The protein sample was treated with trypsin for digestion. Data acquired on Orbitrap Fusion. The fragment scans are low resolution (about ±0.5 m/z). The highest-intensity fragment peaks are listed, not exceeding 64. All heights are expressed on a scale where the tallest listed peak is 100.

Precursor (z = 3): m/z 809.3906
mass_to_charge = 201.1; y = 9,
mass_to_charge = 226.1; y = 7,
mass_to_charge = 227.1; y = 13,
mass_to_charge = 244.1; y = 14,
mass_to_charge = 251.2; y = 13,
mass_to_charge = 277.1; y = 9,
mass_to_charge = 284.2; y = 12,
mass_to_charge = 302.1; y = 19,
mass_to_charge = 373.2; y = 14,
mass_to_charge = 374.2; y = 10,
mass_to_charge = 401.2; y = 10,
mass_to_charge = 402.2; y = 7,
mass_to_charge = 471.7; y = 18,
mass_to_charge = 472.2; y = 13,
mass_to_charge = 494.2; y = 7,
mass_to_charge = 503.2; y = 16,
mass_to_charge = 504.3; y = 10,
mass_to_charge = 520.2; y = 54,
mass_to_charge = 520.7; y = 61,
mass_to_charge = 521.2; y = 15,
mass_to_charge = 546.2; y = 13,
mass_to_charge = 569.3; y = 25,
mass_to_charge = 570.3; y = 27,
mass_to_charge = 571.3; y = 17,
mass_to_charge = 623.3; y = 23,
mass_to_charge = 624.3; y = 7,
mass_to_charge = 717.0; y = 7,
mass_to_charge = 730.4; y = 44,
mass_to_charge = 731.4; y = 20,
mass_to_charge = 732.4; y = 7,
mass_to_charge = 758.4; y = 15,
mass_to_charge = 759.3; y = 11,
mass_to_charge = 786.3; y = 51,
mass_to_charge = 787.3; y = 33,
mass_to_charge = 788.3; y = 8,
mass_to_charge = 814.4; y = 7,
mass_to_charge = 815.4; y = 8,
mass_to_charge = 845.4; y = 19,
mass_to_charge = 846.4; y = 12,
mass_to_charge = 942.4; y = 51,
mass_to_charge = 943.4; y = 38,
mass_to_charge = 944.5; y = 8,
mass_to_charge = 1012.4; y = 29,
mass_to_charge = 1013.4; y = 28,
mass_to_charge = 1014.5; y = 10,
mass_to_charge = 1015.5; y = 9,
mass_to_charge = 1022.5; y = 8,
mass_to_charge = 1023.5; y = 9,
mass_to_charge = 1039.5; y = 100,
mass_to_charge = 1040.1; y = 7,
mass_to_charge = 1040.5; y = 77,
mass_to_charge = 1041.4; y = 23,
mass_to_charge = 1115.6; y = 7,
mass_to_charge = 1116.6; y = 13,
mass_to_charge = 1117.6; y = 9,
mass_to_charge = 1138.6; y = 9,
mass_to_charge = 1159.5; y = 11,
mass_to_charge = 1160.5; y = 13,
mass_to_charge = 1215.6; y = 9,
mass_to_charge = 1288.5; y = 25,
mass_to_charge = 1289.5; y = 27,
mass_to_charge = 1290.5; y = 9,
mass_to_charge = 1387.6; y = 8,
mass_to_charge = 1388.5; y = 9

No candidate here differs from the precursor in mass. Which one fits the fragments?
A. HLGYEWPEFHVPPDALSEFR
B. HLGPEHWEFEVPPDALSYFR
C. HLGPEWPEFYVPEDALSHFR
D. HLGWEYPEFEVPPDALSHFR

D = HLGWEYPEFEVPPDALSHFR.

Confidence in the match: very strong, 99%
Interpreted peaks: 251.2 -> b2, 471.7 -> y8²⁺, 494.2 -> b4, 520.7 -> y9²⁺, 546.2 -> y4, 570.3 -> y10²⁺, 623.3 -> b5, 624.3 -> b5 iso1, 730.4 -> y6, 731.4 -> y6 iso1, 786.3 -> b6, 787.3 -> b6 iso1, 845.4 -> y7, 846.4 -> y7 iso1, 942.4 -> y8, 943.4 -> y8 iso1, 1012.4 -> b8, 1022.5 -> y9-NH3, 1039.5 -> y9, 1138.6 -> y10, 1159.5 -> b9, 1288.5 -> b10, 1387.6 -> b11